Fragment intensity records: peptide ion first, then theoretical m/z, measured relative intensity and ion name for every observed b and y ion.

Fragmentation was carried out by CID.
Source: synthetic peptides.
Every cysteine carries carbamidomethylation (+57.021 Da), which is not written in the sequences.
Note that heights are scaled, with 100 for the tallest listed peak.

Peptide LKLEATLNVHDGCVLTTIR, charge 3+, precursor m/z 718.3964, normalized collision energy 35
242.186 5 b2
278.179 1 b5²⁺
288.203 1 y2
302.195 1 y5²⁺
355.270 3 b3
385.245 1 b7²⁺
389.251 2 y3
442.266 2 b8²⁺
460.255 1 y8²⁺
484.313 2 b4
490.298 5 y4
555.350 4 b5
560.330 5 b10²⁺
586.298 8 y10²⁺
603.382 6 y5
635.832 2 y11²⁺
646.354 2 b12²⁺
656.398 4 b6
692.854 4 y12²⁺
702.451 7 y6
749.396 5 y13²⁺
769.482 2 b7
775.903 6 b14²⁺
799.920 13 y14²⁺
832.445 5 b15²⁺
835.438 20 y15²⁺
862.482 3 y7
882.969 2 b16²⁺
883.525 2 b8
899.959 28 y16²⁺
919.503 7 y8
933.493 1 b17²⁺
956.501 100 y17²⁺
982.593 4 b9
990.035 2 b18²⁺
1034.530 8 y9
1119.652 1 b10
1171.589 4 y10
1270.657 1 y11
1384.700 1 y12
1497.784 1 y13
1669.869 1 y15

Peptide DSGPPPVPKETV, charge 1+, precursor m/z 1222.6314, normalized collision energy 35
348.177 1 y3
357.140 1 b4
454.193 1 b5
476.271 1 y4
551.246 1 b6
573.324 61 y5
650.314 12 b7
672.393 1 y6
747.367 1 b8
769.445 7 y7
866.498 31 y8
875.462 2 b9
963.551 72 y9
1004.505 21 b10
1020.572 47 y10
1105.552 22 b11
1107.604 100 y11

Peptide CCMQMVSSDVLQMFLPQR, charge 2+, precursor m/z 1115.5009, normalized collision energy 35
321.069 2 b2
400.230 100 y3
452.109 7 b3
513.314 63 y4
566.321 1 y9²⁺
580.168 10 b4
660.383 41 y5
667.350 4 y11²⁺
710.866 11 y12²⁺
711.208 11 b5
760.401 2 y13²⁺
791.423 64 y6
810.277 27 b6
825.921 5 y14²⁺
897.309 6 b7
919.482 47 y7
984.341 17 b8
1032.566 38 y8
1035.486 4 y17²⁺
1099.368 7 b9
1131.634 12 y9
1198.436 23 b10
1246.661 16 y10
1311.520 17 b11
1333.693 21 y11
1420.725 91 y12
1439.579 28 b12
1519.794 22 y13
1570.619 26 b13
1650.834 10 y14
1717.688 45 b14
1778.893 4 y15
1830.772 74 b15
1909.933 3 y16
1927.824 1 b16